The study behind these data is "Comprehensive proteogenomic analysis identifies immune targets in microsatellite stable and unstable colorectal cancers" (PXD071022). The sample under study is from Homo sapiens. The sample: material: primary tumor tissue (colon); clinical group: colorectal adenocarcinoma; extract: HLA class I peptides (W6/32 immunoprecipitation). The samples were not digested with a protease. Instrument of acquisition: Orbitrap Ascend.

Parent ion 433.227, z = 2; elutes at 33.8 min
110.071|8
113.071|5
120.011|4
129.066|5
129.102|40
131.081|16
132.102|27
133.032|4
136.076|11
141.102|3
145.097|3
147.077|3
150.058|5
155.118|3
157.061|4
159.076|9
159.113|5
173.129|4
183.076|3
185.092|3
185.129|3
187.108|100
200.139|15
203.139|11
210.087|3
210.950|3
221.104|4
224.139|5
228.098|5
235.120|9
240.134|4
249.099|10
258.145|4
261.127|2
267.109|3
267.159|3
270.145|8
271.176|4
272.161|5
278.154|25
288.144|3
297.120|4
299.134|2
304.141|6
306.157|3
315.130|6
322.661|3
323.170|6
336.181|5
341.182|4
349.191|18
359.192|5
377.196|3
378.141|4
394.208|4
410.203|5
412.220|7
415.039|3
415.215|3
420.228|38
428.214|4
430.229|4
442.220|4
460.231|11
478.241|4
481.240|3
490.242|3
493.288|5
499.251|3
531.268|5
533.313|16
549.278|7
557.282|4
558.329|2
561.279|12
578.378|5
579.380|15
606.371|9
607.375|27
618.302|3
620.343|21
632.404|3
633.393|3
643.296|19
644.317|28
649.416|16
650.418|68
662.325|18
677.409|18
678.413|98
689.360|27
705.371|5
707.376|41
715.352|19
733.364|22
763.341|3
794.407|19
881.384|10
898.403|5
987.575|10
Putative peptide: ASSSIAAKM
Certainty: near certain, 99%
Mods: none
Monoisotopic mass: 864.4375 Da
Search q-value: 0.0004
Measured neutral mass: 864.439 Da
Order not fixed by the main ion series: none
Peak identities: 150.058 = y_1, 278.154 = y_2, 349.191 = y_3, 420.228 = y_4, 533.313 = y_5, 267.159 = y_5^2, 620.343 = y_6, 707.376 = y_7, 794.407 = y_8, 159.076 = b_2, 261.127 = y_2-NH3, 689.360 = y_7-H2O, 228.098 = b_3-H2O, 315.130 = b_4-H2O, 428.214 = b_5-H2O, 499.251 = b_6-H2O, 131.081 = a_2, 271.176 = int. AAK, 272.161 = int. SIA, 359.192 = int. SSIA